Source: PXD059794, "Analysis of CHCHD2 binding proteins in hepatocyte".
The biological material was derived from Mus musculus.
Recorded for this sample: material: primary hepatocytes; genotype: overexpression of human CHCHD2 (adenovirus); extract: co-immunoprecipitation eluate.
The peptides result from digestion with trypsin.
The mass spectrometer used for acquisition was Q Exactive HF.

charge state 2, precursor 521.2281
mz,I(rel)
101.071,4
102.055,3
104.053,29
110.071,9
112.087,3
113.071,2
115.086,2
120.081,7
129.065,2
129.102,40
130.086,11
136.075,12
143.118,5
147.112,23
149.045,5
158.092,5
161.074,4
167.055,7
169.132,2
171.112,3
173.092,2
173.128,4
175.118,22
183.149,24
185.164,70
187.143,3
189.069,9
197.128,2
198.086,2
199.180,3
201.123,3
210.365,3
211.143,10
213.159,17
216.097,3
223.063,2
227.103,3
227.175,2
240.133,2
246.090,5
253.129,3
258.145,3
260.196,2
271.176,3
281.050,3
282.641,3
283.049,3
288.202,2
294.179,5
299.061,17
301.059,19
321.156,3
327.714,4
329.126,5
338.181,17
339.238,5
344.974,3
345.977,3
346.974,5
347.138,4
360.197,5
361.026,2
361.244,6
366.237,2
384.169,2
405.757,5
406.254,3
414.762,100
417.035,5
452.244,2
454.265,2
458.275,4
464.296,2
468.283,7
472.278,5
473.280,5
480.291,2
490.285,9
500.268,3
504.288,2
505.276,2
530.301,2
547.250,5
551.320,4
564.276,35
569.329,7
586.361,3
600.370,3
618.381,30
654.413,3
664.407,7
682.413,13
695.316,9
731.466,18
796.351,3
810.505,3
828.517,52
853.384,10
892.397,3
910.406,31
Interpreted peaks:
  175.118 y1
  338.181 y2
  564.276 y4
  282.641 y4²⁺
  695.316 y5
  853.384 y7
  910.406 y8
  189.069 b2
  246.090 b3
  347.138 b4
  158.092 y1-NH3
  321.156 y2-NH3
  547.250 y4-NH3
  892.397 y8-H2O
  329.126 b4-H2O
  161.074 a2
  198.086 int. GGT-H2O
  216.097 int. GGT
  102.055 E immonium
  104.053 M immonium
  112.087 R-NH3 immonium
  136.075 Y immonium
Candidate sequences:
1. MGGTMPEYR (firm)
Mods: none
Error: -0.3 ppm
Intensity explained: 25%
Backbone bonds with an ion: 7 of 8
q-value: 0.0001
Order not fixed by the main ion series: P6-E7